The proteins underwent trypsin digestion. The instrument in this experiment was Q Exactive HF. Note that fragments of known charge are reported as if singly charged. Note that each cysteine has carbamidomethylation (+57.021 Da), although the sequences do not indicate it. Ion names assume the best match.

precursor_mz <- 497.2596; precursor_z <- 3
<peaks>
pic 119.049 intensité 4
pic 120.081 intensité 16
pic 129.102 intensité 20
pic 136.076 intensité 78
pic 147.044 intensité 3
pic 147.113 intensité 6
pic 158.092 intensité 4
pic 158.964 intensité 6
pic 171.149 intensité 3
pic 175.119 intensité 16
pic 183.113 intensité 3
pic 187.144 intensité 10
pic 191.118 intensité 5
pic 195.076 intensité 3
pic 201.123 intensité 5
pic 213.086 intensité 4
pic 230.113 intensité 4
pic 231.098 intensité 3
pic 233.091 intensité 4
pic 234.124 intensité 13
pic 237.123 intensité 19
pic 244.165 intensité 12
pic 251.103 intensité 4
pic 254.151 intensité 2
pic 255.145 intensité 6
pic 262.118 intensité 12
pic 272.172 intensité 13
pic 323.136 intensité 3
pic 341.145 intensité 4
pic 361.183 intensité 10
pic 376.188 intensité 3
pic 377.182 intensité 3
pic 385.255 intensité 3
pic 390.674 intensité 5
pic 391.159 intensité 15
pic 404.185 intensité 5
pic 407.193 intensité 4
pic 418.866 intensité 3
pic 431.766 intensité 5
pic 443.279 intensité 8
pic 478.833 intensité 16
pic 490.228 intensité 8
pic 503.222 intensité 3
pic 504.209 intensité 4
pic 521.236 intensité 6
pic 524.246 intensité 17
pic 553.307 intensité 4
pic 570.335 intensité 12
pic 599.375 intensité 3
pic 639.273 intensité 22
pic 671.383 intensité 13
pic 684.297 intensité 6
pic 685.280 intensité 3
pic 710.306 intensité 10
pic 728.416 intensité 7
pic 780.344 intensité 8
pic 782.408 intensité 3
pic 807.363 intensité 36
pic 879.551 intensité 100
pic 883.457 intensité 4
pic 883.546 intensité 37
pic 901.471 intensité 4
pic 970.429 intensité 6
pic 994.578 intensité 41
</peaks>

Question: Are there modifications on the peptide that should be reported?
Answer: Nope.

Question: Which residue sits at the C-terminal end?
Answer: Arginine, written R.

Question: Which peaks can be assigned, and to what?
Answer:
  175.119 y1+
  272.172 y2+
  385.255 y3+
  570.335 y5+
  671.383 y6+
  901.471 y8+
  262.118 b2+
  391.159 b3+
  490.228 b4+
  158.092 y1-NH3+
  255.145 y2-NH3+
  553.307 y5-NH3+
  782.408 y7-H2O+
  883.457 y8-H2O+
  234.124 a2+
  376.188 internal-FEV
  120.081 imm F

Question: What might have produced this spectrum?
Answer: NFEVVTETQGLPR [0.99]

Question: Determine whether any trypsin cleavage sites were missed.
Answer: No missed cleavages.

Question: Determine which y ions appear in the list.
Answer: y1, y2, y3, y5, y6 and y8.

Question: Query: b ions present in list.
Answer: b2, b3 and b4.

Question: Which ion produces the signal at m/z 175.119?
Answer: What appears at m/z 175.119 is y1+, namely the last residue (R), charge 1+.